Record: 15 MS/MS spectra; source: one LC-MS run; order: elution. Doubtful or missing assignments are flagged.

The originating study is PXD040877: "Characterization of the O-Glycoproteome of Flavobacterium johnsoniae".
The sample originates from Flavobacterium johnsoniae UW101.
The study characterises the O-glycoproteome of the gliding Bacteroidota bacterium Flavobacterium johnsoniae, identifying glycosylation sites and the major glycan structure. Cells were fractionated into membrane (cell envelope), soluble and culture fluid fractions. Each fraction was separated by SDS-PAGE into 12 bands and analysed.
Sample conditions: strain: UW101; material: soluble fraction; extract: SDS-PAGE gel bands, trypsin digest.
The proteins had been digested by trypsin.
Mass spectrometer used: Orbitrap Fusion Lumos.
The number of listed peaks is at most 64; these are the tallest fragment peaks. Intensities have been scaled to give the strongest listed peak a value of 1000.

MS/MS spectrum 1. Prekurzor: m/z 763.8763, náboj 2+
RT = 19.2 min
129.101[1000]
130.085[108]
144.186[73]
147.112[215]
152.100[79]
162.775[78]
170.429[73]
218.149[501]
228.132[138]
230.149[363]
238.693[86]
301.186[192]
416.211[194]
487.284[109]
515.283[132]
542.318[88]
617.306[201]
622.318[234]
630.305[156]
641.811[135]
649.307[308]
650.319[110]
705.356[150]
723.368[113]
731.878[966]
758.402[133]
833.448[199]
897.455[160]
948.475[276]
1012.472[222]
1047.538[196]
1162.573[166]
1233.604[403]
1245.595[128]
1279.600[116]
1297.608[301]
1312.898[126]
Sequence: TKADVDKM[Oxidation]GM[Dioxidation]ALAK
Conf.: 85%
Alternative assignments: n/a
Calculated mass: 1525.7480 Da
Species: Flavobacterium johnsoniae
Stretches of unproven order: T1-K2, G9-L12
Peak identities: 147.112 is y1, 218.149 is y2, 622.318 is y6, 897.455 is y8, 1012.472 is y9, 1297.608 is y12, 649.307 is y12++, 230.149 is b2, 301.186 is b3, 416.211 is b4, 515.283 is b5, 630.305 is b6, 758.402 is b7, 129.101 is y1-H2O, 130.085 is y1-NH3, 705.356 is y7-CH4SO, 833.448 is y8-CH4SO, 948.475 is y9-CH4SO, 1047.538 is y10-CH4SO, 1162.573 is y11-CH4SO, 1233.604 is y12-CH4SO, 1279.600 is y12-H2O, 617.306 is y12-CH4SO++, 487.284 is a5, 731.878 is precursor-CH4SO++

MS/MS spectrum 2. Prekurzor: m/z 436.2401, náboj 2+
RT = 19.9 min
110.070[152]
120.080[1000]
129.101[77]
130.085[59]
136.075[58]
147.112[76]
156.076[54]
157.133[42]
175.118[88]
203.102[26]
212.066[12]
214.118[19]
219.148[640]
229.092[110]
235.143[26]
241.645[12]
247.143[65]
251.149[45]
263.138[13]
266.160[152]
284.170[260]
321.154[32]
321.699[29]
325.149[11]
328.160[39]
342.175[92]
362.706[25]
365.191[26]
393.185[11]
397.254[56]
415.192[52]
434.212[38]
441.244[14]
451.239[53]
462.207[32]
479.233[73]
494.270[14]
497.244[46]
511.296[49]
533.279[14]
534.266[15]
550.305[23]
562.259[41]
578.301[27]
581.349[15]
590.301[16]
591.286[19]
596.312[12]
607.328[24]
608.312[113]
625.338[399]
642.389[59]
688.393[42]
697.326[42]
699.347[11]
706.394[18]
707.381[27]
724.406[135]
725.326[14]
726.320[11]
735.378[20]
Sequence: FVNNLHK
Conf.: 99%
Alternative assignments: n/a
Calculated mass: 870.4712 Da
Species: Flavobacterium johnsoniae
Stretches of unproven order: none
Peak identities: 147.112 is y1, 284.170 is y2, 397.254 is y3, 511.296 is y4, 625.338 is y5, 724.406 is y6, 362.706 is y6++, 247.143 is b2, 129.101 is y1-H2O, 130.085 is y1-NH3, 266.160 is y2-H2O, 494.270 is y4-NH3, 608.312 is y5-NH3, 707.381 is y6-NH3, 219.148 is a2, 214.118 is internal VN, 229.092 is internal NN, 251.149 is internal LH, 328.160 is internal VNN, 342.175 is internal NNL, 365.191 is internal NLH, 441.244 is internal VNNL, 479.233 is internal NNLH, 110.070 is H immonium, 120.080 is F immonium

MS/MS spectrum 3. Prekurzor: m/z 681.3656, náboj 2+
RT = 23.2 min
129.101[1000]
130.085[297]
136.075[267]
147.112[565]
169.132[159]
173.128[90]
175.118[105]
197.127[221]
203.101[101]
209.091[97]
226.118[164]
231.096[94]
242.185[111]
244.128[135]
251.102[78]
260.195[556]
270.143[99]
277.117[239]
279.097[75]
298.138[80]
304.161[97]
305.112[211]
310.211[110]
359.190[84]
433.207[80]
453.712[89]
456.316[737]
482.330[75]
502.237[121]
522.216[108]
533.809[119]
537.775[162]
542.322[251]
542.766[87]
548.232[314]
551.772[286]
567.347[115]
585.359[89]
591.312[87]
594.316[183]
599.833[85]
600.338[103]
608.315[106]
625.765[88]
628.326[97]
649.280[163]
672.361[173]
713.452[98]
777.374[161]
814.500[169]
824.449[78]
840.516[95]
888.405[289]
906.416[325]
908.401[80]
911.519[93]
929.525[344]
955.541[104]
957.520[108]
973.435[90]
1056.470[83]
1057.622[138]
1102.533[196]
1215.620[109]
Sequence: [Delta:H(2)C(2)]-YDKDTKEPVIK
Conf.: 90%
Alternative assignments: n/a
Calculated mass: 1360.7238 Da
Species: Flavobacterium johnsoniae
Stretches of unproven order: Y1-D2
Peak identities: 147.112 is y1, 260.195 is y2, 456.316 is y4, 585.359 is y5, 713.452 is y6, 814.500 is y7, 929.525 is y8, 1057.622 is y9, 305.112 is b2, 433.207 is b3, 548.232 is b4, 649.280 is b5, 777.374 is b6, 906.416 is b7, 453.712 is b7++, 502.237 is b8++, 1102.533 is b9, 551.772 is b9++, 1215.620 is b10, 608.315 is b10++, 129.101 is y1-H2O, 130.085 is y1-NH3, 242.185 is y2-H2O, 567.347 is y5-H2O, 911.519 is y8-H2O, 888.405 is b7-H2O, 542.766 is b9-H2O++, 277.117 is a2, 672.361 is precursor-H2O++, 169.132 is internal PV-CO, 197.127 is internal PV, 244.128 is internal DK, 310.211 is internal PVI, 359.190 is internal TKE, 136.075 is Y immonium

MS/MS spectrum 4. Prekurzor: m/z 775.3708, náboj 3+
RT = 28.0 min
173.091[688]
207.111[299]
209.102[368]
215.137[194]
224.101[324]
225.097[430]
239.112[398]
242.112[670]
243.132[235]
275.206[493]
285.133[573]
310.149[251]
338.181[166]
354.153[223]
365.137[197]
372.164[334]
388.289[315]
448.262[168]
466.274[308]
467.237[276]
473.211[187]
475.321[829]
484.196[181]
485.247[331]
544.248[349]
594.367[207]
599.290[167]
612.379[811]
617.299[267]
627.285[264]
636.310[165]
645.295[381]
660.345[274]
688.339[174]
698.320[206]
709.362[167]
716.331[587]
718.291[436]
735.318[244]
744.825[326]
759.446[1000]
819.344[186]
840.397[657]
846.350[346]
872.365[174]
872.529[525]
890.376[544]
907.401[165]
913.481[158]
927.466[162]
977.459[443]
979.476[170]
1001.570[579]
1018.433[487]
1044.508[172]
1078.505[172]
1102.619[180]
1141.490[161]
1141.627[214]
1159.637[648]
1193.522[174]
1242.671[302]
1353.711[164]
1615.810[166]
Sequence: no peptide assigned

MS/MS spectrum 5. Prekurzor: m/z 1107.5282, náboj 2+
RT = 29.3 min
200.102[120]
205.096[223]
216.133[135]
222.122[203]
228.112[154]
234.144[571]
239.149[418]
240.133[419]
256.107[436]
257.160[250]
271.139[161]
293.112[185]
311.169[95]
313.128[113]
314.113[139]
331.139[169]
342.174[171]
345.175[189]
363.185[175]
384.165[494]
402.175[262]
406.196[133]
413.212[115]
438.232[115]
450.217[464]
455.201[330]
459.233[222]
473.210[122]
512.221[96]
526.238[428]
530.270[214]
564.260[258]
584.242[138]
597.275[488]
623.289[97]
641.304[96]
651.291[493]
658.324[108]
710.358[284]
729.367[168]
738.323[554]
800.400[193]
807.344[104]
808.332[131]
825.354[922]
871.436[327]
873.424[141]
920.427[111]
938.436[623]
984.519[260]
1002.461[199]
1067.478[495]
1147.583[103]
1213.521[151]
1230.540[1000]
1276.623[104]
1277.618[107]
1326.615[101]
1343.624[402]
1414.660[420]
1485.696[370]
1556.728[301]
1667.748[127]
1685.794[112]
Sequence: KQW[Oxidation]AQAAAIYELSSSNSESK
Conf.: 90%
Alternative assignments: n/a
Calculated mass: 2213.0600 Da
Species: Flavobacterium johnsoniae
Stretches of unproven order: K1-Q2, S19-K20
Peak identities: 234.144 is y2, 363.185 is y3, 450.217 is y4, 564.260 is y5, 651.291 is y6, 738.323 is y7, 825.354 is y8, 938.436 is y9, 1067.478 is y10, 1230.540 is y11, 1343.624 is y12, 1414.660 is y13, 1485.696 is y14, 1556.728 is y15, 257.160 is b2, 459.233 is b3, 530.270 is b4, 658.324 is b5, 729.367 is b6, 800.400 is b7, 871.436 is b8, 984.519 is b9, 1147.583 is b10, 1276.623 is b11, 216.133 is y2-H2O, 345.175 is y3-H2O, 807.344 is y8-H2O, 808.332 is y8-NH3, 920.427 is y9-H2O, 1213.521 is y11-NH3, 239.149 is b2-H2O, 240.133 is b2-NH3, 641.304 is b5-NH3, 200.102 is internal AQ, 271.139 is internal AQA, 293.112 is internal YE, 331.139 is internal QW[Oxidation], 342.174 is internal AQAA, 402.175 is internal QW[Oxidation]A, 406.196 is internal IYE, 473.210 is internal W[Oxidation]AQA, 1277.618 is b11 isotope

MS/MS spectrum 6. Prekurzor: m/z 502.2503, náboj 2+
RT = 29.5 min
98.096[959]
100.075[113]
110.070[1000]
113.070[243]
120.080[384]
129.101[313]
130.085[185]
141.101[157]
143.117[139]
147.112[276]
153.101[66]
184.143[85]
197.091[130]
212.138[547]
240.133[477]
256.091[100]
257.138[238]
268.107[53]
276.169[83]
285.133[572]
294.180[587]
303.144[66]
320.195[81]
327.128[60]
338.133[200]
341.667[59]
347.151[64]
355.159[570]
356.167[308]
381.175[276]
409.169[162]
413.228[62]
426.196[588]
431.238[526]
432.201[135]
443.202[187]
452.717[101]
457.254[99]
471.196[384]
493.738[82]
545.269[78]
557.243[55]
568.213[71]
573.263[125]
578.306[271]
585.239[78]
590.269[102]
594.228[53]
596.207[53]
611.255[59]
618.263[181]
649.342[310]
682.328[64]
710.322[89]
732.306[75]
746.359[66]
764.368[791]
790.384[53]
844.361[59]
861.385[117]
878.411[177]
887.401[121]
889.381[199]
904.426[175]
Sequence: [Delta:H(2)C(2)]-VNDAFHFK
Conf.: 65%
Alternative assignments: n/a
Peak identities: 147.112 is y1, 294.180 is y2, 431.238 is y3, 578.306 is y4, 649.342 is y5, 764.368 is y6, 878.411 is y7, 240.133 is b2, 355.159 is b3, 426.196 is b4, 573.263 is b5, 710.322 is b6, 129.101 is y1-H2O, 130.085 is y1-NH3, 276.169 is y2-H2O, 413.228 is y3-H2O, 746.359 is y6-H2O, 861.385 is y7-NH3, 338.133 is b3-NH3, 409.169 is b4-NH3, 347.151 is b6-NH3++, 98.096 is a1, 212.138 is a2, 545.269 is a5, 682.328 is a6, 493.738 is precursor-NH3++, 257.138 is internal FH-CO, 285.133 is internal FH, 356.167 is internal AFH, 432.201 is internal FHF, 471.196 is internal DAFH, 110.070 is H immonium, 120.080 is F immonium

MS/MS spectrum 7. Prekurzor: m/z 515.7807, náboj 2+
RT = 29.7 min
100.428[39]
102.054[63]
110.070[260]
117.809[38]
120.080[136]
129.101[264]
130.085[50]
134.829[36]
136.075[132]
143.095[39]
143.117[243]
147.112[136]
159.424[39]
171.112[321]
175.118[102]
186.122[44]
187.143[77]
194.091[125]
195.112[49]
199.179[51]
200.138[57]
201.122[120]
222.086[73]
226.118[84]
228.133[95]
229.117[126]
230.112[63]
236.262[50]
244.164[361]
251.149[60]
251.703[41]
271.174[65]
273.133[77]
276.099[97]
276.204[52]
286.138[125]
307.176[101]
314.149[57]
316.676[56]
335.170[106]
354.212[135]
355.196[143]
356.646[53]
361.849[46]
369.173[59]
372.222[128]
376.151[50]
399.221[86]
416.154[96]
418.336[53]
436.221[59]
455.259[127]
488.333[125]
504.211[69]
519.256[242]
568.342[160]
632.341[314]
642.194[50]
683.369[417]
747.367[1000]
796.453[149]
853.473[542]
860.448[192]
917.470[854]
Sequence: IGIDIM[Oxidation]QPK
Conf.: 99%
Alternative assignments: n/a
Calculated mass: 1029.5529 Da
Species: Flavobacterium johnsoniae
Specificity: one end was not made by the enzyme
Stretches of unproven order: none
Peak identities: 147.112 is y1, 244.164 is y2, 372.222 is y3, 519.256 is y4, 632.341 is y5, 316.676 is y5++, 747.367 is y6, 860.448 is y7, 917.470 is y8, 171.112 is b2, 399.221 is b4, 129.101 is y1-H2O, 130.085 is y1-NH3, 354.212 is y3-H2O, 355.196 is y3-NH3, 455.259 is y4-CH4SO, 568.342 is y5-CH4SO, 683.369 is y6-CH4SO, 796.453 is y7-CH4SO, 853.473 is y8-CH4SO, 143.117 is a2, 201.122 is internal ID-CO, 226.118 is internal QP, 229.117 is internal ID, 276.099 is internal M[Oxidation]Q, 286.138 is internal GID, 376.151 is internal DIM[Oxidation], 504.211 is internal DIM[Oxidation]Q

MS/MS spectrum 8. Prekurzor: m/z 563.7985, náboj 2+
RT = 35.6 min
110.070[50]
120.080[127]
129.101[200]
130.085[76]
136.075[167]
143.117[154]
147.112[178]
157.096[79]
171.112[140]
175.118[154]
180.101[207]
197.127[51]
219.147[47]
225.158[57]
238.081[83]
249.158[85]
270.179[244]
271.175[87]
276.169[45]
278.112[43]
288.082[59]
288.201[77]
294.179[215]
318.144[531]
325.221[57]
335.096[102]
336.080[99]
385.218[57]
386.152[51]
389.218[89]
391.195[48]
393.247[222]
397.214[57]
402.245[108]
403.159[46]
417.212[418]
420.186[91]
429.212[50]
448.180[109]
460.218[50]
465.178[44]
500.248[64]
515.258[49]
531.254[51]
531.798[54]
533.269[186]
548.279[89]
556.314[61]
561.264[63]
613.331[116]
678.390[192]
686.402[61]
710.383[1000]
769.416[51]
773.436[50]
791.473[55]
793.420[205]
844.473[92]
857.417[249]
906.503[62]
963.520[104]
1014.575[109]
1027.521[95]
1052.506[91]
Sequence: no peptide assigned

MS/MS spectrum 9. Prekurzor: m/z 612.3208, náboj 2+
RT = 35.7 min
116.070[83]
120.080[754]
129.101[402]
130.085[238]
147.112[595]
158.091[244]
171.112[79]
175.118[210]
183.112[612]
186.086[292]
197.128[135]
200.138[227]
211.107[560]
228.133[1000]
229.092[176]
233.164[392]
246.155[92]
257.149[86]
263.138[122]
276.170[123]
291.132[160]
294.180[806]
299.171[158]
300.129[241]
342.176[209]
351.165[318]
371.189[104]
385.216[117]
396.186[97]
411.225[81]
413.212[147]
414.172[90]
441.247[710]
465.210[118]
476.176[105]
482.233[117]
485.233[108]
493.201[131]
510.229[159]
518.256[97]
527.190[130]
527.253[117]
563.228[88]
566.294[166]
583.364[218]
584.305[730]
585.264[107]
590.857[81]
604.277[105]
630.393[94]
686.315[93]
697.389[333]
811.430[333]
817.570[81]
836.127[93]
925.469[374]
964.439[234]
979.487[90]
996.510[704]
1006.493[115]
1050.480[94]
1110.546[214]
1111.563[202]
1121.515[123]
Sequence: LNANNIE[Methyl]FFK
Conf.: 90%
Alternative assignments: n/a
Calculated mass: 1222.6346 Da
Species: Flavobacterium johnsoniae
Stretches of unproven order: none
Peak identities: 147.112 is y1, 294.180 is y2, 441.247 is y3, 584.305 is y4, 697.389 is y5, 811.430 is y6, 925.469 is y7, 996.510 is y8, 1110.546 is y9, 228.133 is b2, 299.171 is b3, 413.212 is b4, 527.253 is b5, 129.101 is y1-H2O, 130.085 is y1-NH3, 276.170 is y2-H2O, 566.294 is y4-H2O, 979.487 is y8-NH3, 211.107 is b2-NH3, 396.186 is b4-NH3, 510.229 is b5-NH3, 200.138 is a2, 385.216 is a4, 158.091 is internal NA-CO, 186.086 is internal NA, 229.092 is internal NN, 257.149 is internal IE[Methyl], 263.138 is internal E[Methyl]F-CO, 291.132 is internal E[Methyl]F, 300.129 is internal NAN, 342.176 is internal NNI, 371.189 is internal NIE[Methyl], 414.172 is internal NANN, 485.233 is internal NNIE[Methyl], 518.256 is internal NIE[Methyl]F, 120.080 is F immonium

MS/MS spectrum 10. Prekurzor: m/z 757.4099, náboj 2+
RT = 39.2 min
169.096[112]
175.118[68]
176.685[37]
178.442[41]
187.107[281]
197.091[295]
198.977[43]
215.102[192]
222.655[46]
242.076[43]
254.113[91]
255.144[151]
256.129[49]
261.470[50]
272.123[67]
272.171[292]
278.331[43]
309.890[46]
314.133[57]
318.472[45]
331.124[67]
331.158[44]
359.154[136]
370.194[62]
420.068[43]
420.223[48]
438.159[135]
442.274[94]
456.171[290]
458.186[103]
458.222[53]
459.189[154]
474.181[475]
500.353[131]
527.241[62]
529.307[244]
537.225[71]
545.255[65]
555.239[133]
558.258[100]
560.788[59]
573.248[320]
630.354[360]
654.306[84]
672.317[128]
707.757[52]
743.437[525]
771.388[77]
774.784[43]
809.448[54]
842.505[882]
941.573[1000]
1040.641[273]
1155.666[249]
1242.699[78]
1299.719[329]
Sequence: [Acetyl]-TAGSDVVVITSGIPR
Conf.: 75%
Alternative assignments: n/a
Peak identities: 175.118 is y1, 272.171 is y2, 442.274 is y4, 529.307 is y5, 630.354 is y6, 743.437 is y7, 842.505 is y8, 941.573 is y9, 1040.641 is y10, 1155.666 is y11, 1242.699 is y12, 1299.719 is y13, 215.102 is b2, 272.123 is b3, 359.154 is b4, 474.181 is b5, 573.248 is b6, 672.317 is b7, 771.388 is b8, 255.144 is y2-NH3, 197.091 is b2-H2O, 254.113 is b3-H2O, 456.171 is b5-H2O, 555.239 is b6-H2O, 654.306 is b7-H2O, 187.107 is a2, 331.158 is a4, 545.255 is a6, 331.124 is internal AGSD

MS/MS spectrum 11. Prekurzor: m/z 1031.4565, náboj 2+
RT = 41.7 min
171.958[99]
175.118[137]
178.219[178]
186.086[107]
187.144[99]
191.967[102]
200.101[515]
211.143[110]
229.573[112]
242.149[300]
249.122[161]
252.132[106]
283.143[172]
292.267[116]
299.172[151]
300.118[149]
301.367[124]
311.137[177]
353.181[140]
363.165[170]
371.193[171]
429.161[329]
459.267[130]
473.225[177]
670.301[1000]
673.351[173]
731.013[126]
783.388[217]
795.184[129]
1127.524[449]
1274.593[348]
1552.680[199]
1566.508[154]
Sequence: AQYFYDFPTAFYGW[Oxidation]NR
Conf.: 35%
Alternative assignments: n/a
Peak identities: 175.118 is y1, 1127.524 is y9, 1274.593 is y10, 1552.680 is y12, 200.101 is b2, 363.165 is b3, 473.225 is y3-H2O

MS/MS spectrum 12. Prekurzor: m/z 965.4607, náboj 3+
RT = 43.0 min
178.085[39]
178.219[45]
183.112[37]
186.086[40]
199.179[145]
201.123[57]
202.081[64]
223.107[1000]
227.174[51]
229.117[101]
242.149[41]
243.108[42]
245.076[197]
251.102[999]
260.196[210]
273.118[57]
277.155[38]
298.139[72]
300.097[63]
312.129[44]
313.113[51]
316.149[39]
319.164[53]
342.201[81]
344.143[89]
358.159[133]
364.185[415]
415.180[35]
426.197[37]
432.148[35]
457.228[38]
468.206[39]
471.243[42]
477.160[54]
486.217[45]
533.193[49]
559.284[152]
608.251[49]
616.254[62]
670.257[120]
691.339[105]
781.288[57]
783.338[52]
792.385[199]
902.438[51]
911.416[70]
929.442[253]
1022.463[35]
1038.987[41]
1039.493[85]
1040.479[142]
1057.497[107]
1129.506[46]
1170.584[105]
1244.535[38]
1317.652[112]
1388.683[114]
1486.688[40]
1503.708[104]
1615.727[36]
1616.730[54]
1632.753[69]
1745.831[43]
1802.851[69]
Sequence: SYLIDEVSNAGLEDAFIQHTNW[Oxidation]DIK
Conf.: 70%
Alternative assignments: n/a
Peak identities: 260.196 is y2, 691.339 is y5, 792.385 is y6, 929.442 is y7, 1057.497 is y8, 1170.584 is y9, 1317.652 is y10, 1388.683 is y11, 1503.708 is y12, 1632.753 is y13, 1745.831 is y14, 1802.851 is y15, 251.102 is b2, 364.185 is b3, 559.284 is y4-H2O, 1039.493 is y8-H2O, 1040.479 is y8-NH3, 1486.688 is y12-NH3, 1615.727 is y13-NH3, 223.107 is a2, 186.086 is internal NA, 199.179 is internal LI-CO, 201.123 is internal ID-CO, 202.081 is internal SN, 227.174 is internal LI, 229.117 is internal ID, 242.149 is internal IQ, 243.108 is internal NAG, 245.076 is internal DE, 273.118 is internal SNA, 277.155 is internal YL, 298.139 is internal EVS-H2O, 316.149 is internal EVS, 342.201 is internal LID, 344.143 is internal DEV, 358.159 is internal IDE, 415.180 is internal GLED, 432.148 is internal NW[Oxidation]D, 457.228 is internal IDEV, 471.243 is internal LIDE, 533.193 is internal TNW[Oxidation]D, 1616.730 is y13-NH3 isotope

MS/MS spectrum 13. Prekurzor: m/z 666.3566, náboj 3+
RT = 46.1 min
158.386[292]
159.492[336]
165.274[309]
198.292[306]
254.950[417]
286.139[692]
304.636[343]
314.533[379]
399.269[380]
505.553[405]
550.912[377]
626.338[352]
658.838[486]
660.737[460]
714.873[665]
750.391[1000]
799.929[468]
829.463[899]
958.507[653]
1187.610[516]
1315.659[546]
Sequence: GDLIVAIEEVEHEFLKR
Conf.: 90%
Alternative assignments: n/a
Calculated mass: 1996.0629 Da
Species: Flavobacterium johnsoniae
Specificity: one end was not made by the enzyme
Stretches of unproven order: G1-L3, E8-V10, H12-R17
Peak identities: 829.463 is y6, 958.507 is y7, 1315.659 is y10, 714.873 is y11++, 750.391 is y12++, 799.929 is y13++, 286.139 is b3, 399.269 is y3-NH3

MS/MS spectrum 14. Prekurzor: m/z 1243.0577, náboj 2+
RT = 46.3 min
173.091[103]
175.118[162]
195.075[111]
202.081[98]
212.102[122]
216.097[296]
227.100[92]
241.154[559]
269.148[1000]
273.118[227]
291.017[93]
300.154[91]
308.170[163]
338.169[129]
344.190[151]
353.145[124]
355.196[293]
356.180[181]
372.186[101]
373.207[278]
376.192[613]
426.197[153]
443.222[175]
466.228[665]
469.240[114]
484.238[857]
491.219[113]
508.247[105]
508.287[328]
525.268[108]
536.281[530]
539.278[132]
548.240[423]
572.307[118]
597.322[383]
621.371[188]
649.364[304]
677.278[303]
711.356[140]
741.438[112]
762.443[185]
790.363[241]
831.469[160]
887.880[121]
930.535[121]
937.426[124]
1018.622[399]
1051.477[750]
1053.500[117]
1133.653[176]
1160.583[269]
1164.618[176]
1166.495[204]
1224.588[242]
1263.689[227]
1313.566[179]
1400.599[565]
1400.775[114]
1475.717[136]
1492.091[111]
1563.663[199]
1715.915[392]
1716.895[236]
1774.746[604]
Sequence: [Delta:H(2)C(2)]-IESQLNPNYSFDNFLEGDSNR
Conf.: 90%
Alternative assignments: n/a
Calculated mass: 2484.1193 Da
Species: Flavobacterium johnsoniae
Stretches of unproven order: I1-E2, P7-N8, S19-N20
Peak identities: 175.118 is y1, 376.192 is y3, 491.219 is y4, 548.240 is y5, 677.278 is y6, 790.363 is y7, 937.426 is y8, 1051.477 is y9, 1166.495 is y10, 1313.566 is y11, 1400.599 is y12, 1563.663 is y13, 1774.746 is y15, 887.880 is y15++, 269.148 is b2, 356.180 is b3, 484.238 is b4, 597.322 is b5, 711.356 is b6, 338.169 is b3-H2O, 466.228 is b4-H2O, 241.154 is a2, 202.081 is internal SN, 212.102 is internal NP, 216.097 is internal SQ, 300.154 is internal LEG, 443.222 is internal SQLN

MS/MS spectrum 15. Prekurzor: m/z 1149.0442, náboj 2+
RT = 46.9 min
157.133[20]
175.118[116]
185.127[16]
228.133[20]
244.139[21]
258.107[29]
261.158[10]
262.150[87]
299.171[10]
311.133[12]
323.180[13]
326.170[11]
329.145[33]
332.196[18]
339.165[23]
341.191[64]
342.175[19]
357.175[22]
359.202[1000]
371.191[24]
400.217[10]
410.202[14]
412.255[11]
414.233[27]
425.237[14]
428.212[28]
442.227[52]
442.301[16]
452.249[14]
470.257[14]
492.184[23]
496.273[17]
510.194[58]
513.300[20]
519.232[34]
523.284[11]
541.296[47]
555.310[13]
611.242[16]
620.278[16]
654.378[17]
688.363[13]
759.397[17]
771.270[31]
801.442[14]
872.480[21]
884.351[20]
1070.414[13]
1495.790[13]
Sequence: AIEGAVLFALNQGEIC[Carbamidomethyl]TC[Trioxidation]PSR
Conf.: 90%
Alternative assignments: n/a
Calculated mass: 2296.0828 Da
Species: Flavobacterium johnsoniae
Stretches of unproven order: A1-I2, E3-G4, L10-Q12, G13-E14
Peak identities: 175.118 is y1, 262.150 is y2, 359.202 is y3, 510.194 is y4, 611.242 is y5, 771.270 is y6, 884.351 is y7, 1070.414 is y9, 185.127 is b2, 371.191 is b4, 442.227 is b5, 541.296 is b6, 654.378 is b7, 801.442 is b8, 872.480 is b9, 244.139 is y2-H2O, 341.191 is y3-H2O, 342.175 is y3-NH3, 492.184 is y4-H2O, 523.284 is b6-H2O, 157.133 is a2, 414.233 is a5, 513.300 is a6, 228.133 is internal LN, 258.107 is internal EGA, 261.158 is internal LF, 299.171 is internal ALN, 332.196 is internal LFA, 357.175 is internal EGAV, 428.212 is internal QGEI